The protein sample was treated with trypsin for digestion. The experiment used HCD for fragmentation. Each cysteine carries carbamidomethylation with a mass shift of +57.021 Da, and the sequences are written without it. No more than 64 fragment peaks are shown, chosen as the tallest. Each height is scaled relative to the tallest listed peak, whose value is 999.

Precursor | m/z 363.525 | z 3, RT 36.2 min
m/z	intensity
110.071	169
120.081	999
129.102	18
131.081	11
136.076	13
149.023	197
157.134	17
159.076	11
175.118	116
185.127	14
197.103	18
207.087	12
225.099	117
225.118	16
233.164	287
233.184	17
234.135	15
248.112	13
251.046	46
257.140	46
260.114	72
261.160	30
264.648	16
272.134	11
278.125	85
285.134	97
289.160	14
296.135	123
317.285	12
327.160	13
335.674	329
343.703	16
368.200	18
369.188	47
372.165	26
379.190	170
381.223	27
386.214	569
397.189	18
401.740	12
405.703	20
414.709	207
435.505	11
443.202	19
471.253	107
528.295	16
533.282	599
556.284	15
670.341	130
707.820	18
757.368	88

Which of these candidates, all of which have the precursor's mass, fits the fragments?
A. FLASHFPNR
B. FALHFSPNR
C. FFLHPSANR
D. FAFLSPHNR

A
b and y ion matches: 12 for A, 6 for B, 3 for C and 3 for D.

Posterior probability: 99%
Labelled peaks: y1 175.12, y2 289.16, y3 386.21, y4 533.28, y5 670.34, y5++ 335.67, y6 757.37, y6++ 379.19, y7++ 414.71, y8++ 471.25, b2 261.16, b5 556.28, y2-NH3 272.13, y3-NH3 369.19, y5-NH3++ 327.16, y7-H2O++ 405.70, a2 233.16, a5 528.30, internal-AS-CO 131.08, internal-LA-CO 157.13, internal-AS 159.08, internal-LA 185.13, internal-SH-CO 197.10, internal-SH-H2O 207.09, internal-SH 225.10, internal-HF-CO 257.14, internal-ASH-H2O 278.13, internal-HF 285.13, internal-ASH 296.14, internal-SHF 372.17, internal-ASHF 443.20, imm H 110.07, imm F 120.08